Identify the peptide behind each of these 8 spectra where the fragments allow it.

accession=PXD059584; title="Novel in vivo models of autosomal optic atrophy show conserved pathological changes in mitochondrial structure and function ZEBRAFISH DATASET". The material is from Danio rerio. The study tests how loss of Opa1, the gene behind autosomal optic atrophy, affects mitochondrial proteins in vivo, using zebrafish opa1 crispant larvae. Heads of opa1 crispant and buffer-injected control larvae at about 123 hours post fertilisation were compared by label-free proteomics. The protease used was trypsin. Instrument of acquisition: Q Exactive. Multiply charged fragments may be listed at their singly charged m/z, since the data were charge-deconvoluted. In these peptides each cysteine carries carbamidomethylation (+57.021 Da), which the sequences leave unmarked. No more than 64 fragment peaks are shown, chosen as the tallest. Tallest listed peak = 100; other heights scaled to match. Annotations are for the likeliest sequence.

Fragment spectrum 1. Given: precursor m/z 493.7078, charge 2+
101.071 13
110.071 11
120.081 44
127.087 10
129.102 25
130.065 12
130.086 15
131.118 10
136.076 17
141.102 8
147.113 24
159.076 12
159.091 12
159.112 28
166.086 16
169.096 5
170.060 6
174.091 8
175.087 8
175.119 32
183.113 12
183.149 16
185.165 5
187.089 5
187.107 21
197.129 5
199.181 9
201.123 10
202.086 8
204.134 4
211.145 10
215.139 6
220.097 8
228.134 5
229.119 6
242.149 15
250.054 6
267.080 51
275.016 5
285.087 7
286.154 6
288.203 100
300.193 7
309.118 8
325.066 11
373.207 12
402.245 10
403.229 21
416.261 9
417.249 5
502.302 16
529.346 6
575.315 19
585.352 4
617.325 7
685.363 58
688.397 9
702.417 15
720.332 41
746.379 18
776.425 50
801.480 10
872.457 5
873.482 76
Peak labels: no ion series assigned
Sequences that fit: no confident match
Observed mass: 985.401 Da

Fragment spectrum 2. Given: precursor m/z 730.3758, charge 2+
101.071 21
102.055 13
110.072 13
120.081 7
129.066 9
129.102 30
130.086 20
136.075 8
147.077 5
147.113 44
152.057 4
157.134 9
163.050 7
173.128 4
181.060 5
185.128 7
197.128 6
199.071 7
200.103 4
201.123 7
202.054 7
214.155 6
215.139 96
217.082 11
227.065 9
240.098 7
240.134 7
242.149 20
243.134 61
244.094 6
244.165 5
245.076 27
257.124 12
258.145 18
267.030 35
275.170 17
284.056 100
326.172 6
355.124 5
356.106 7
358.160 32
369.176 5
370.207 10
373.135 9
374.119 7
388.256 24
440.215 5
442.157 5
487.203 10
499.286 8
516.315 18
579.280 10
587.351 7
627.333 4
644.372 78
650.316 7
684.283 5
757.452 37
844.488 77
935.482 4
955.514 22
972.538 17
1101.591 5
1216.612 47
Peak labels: no ion series assigned
Sequences that fit: no peptide assigned
Observed mass: 1458.737 Da

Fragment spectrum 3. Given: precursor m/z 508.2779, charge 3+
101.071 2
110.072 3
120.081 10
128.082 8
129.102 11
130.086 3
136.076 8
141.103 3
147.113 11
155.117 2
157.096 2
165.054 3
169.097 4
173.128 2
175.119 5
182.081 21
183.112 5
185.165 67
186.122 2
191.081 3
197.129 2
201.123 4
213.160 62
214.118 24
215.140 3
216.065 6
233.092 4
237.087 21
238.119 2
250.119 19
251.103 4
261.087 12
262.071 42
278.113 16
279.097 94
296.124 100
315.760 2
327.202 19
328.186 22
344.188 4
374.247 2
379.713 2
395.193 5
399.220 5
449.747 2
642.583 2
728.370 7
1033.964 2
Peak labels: no ion series assigned
Sequences that fit: no peptide assigned
Observed mass: 1521.812 Da

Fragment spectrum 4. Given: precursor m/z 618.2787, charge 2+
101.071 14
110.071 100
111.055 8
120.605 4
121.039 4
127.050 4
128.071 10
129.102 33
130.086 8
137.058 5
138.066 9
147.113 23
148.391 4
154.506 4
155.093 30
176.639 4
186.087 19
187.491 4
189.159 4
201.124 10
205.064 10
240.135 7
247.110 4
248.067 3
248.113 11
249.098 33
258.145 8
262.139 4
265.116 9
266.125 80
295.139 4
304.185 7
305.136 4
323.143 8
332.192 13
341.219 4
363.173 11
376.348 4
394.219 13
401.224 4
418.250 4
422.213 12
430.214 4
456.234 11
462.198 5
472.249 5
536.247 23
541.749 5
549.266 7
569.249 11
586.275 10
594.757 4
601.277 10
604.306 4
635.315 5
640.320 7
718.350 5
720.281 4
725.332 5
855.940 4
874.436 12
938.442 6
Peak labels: no ion series assigned
Sequences that fit: no reliable match
Observed mass: 1234.543 Da

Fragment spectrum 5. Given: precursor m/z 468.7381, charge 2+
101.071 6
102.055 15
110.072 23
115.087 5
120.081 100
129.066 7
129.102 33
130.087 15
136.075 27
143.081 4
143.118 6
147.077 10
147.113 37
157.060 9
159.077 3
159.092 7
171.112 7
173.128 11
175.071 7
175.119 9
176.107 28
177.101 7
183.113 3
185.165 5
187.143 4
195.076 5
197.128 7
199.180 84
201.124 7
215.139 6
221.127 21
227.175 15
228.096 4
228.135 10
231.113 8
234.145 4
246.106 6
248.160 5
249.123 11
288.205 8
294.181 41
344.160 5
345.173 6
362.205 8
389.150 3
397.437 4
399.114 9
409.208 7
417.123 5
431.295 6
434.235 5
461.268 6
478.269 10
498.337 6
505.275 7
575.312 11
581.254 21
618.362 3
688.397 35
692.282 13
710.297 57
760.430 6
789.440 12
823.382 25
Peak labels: 147.11 -> y1, 294.18 -> y2, 409.21 -> y3, 581.25 -> y5, 710.30 -> y6, 823.38 -> y7, 227.18 -> b2, 129.10 -> y1-H2O, 130.09 -> y1-NH3, 692.28 -> y6-H2O, 199.18 -> a2, 417.12 -> internal EGDD, 102.06 -> imm. E, 120.08 -> imm. F
Sequences that fit:
1. LLEGDDFK (95%)
Observed mass: 935.462 Da

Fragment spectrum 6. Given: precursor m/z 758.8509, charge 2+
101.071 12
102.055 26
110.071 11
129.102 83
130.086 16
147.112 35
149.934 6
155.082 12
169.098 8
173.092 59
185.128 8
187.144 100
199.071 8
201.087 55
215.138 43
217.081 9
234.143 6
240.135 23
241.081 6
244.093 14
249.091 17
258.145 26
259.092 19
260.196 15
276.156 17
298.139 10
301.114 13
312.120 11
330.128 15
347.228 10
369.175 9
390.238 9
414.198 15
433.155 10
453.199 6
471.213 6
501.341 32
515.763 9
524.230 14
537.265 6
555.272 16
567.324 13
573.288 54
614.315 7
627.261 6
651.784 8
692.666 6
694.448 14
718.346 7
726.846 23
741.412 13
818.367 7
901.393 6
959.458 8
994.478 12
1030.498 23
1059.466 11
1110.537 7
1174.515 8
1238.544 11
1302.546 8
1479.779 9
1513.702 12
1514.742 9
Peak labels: 147.11 -> y1, 567.32 -> y4, 651.78 -> y10++, 215.14 -> b2, 129.10 -> y1-H2O, 130.09 -> y1-NH3, 187.14 -> a2, 726.85 -> precursor-CH4SO++, 101.07 -> imm. Q, 102.06 -> imm. E
Sequences that fit:
1. TLEDQM[Oxidation]SEYRTK (50%)
Observed mass: 1515.687 Da

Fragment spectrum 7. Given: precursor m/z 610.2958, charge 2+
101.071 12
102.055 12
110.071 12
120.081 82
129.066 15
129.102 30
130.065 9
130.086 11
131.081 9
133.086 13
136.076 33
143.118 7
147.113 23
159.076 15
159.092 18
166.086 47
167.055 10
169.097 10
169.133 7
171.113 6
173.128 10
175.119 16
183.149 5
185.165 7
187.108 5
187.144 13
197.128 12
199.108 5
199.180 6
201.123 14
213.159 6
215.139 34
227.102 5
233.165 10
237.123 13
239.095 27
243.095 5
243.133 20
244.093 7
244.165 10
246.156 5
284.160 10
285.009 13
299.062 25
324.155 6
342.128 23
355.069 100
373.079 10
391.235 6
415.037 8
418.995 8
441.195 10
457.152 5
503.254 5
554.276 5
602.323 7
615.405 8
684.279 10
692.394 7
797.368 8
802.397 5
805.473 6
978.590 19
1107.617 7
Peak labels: no ion series assigned
Sequences that fit: no peptide assigned
Observed mass: 1218.577 Da

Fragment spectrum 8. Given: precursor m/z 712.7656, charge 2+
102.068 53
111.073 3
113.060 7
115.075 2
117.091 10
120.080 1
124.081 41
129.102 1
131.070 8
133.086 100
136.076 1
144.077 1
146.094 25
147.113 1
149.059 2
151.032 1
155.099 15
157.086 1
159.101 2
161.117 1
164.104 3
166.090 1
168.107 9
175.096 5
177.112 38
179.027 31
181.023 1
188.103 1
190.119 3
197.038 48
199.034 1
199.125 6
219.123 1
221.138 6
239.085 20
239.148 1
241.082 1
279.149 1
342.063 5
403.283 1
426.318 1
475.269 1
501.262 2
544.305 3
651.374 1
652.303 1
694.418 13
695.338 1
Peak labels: no ion series assigned
Sequences that fit: no peptide assigned
Observed mass: 1423.517 Da